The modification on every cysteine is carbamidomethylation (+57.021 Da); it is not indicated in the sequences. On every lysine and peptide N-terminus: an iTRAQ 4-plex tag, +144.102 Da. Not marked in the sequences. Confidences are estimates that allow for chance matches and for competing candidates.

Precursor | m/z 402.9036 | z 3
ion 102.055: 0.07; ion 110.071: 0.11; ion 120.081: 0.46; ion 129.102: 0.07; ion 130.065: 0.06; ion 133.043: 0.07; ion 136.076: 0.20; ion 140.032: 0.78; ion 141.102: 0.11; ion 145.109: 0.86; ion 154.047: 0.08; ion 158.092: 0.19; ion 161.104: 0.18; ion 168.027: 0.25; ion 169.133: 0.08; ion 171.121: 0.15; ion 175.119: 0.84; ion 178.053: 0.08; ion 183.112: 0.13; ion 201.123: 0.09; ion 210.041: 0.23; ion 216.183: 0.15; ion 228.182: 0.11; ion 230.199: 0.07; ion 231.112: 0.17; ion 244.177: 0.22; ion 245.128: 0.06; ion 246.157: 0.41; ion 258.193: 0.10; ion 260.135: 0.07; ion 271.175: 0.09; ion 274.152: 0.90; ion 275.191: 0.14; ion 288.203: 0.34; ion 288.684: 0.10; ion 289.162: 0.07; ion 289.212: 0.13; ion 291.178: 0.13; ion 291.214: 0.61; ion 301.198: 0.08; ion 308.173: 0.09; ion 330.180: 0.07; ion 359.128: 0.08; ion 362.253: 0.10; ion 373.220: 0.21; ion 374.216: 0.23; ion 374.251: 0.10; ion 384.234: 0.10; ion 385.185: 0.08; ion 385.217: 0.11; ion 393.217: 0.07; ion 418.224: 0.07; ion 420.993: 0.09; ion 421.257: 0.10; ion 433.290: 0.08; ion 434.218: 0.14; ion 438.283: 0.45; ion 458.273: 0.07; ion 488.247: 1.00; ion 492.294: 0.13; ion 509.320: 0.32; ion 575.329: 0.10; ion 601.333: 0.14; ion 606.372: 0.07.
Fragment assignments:
* 291.21 = y1
* 438.28 = y2
* 509.32 = y3
* 606.37 = y4
* 258.19 = b1
* 373.22 = b2
* 488.25 = b3
* 601.33 = b4
* 421.26 = y2-NH3
* 492.29 = y3-NH3
* 230.20 = a1
* 120.08 = Imm-F
* 145.11 = intact tag
ID: LDDLPAFK
Assignment confidence: 99%
Formula: C51[13C]6H91N11[15N]2O15
Monoisotopic mass: 1205.6900 Da
Mass error: -0.8 ppm
Explained intensity: 35%
Cleavages seen: 7 of 7
Measured neutral mass: 1205.689 Da
Order not fixed by the main ion series: none

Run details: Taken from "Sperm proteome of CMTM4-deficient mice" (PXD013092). Sample species: Mus musculus. The sample: material: sperm; itraq mix: Cmtm4 knockout and wild type. The peptides come from proteins digested with trypsin. Spectrometer: Q Exactive.